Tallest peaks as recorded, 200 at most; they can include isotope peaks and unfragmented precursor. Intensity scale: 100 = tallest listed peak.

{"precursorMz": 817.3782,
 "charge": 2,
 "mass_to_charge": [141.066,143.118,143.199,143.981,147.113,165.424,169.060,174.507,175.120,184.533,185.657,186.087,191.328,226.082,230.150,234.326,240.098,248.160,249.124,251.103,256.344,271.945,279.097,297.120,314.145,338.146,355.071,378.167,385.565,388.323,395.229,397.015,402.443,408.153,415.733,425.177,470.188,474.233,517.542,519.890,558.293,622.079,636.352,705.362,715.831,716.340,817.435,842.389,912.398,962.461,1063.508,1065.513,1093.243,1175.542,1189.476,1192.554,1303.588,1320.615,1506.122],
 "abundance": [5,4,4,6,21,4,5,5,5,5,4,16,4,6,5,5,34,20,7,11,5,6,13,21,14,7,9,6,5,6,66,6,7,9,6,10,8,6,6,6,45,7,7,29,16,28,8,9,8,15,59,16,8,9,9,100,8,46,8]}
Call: ANQQETEQFYFTK (prob. 99%)
Mods: none
Molecular formula: C73H104N18O25
Calculated mass: 1632.7420 Da
Mass error: -0.1 ppm
Intensity explained: 61%
Backbone bonds with an ion: 10 of 12
Precursor neutral mass: 1632.742 Da
What each peak is:
147.11: y1
248.16: y2
395.23: y3
558.29: y4
705.36: y5
962.46: y7
1063.51: y8
1192.55: y9
1320.62: y10
186.09: b2
314.15: b3
230.15: y2-H2O
1303.59: y10-NH3
715.83: y11-H2O(2+)
169.06: b2-NH3
297.12: b3-NH3
425.18: b4-NH3
249.12: FT internal

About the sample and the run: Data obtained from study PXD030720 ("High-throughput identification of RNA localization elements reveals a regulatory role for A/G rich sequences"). This sample is of Mus musculus origin. Sample conditions: material: RNA pull-down eluate from differentiated neuronal cell lysate; extract: desthiobiotinylated RNA affinity purification. The proteins had been digested by trypsin. Recorded on Q Exactive HF. Note that fragments of known charge are reported as if singly charged.